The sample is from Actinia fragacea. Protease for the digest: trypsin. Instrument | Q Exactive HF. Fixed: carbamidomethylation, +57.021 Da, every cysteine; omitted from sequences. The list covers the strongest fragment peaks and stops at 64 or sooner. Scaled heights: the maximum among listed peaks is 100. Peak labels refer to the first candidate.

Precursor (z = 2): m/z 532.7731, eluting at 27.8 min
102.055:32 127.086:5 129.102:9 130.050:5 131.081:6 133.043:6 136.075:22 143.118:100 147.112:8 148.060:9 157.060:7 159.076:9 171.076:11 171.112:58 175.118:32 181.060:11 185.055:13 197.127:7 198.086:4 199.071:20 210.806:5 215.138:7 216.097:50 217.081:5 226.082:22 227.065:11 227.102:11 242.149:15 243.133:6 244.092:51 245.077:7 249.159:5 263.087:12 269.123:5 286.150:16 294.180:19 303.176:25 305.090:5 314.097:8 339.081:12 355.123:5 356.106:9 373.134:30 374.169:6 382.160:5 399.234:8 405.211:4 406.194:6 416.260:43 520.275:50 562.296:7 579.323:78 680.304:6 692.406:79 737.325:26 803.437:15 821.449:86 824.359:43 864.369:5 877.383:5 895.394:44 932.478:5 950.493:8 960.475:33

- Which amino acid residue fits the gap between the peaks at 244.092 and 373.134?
  The gap equals 129.042 and corresponds to glutamate (E), which has a residue mass of 129.043.

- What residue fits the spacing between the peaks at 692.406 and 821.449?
  Spacing 129.043 -> glutamate (E), residue mass 129.043.

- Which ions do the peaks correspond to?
  y1 +R: 175.118
y2 +Q: 303.176
y3 +I: 416.260
y4 +Y: 579.323
y5 +L: 692.406
y6 +E: 821.449
y7 +E: 950.493
b2 +NE: 244.092
b3 +E: 373.134
y2-NH3: 286.150
y3-NH3: 399.234
y4-NH3: 562.296
y6-H2O: 803.437
y7-H2O: 932.478
b2-H2O: 226.082
b2-NH3: 227.065
b3-H2O: 355.123
b3-NH3: 356.106
a2: 216.097
internal-EL-CO: 215.138
internal-EL: 243.133
internal-YIQ: 405.211
internal-ELY: 406.194
E immonium: 102.055
Y immonium: 136.075

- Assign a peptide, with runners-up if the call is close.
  {"NEELYIQR": "secure, 99%"}
Looks chimeric with: GLASGCPEFK (2+), giving y1 147.112, b2 171.112, b3 242.149, y2 294.180, y4 520.275, y5 680.304, y6 737.325, y7 824.359, y8 895.394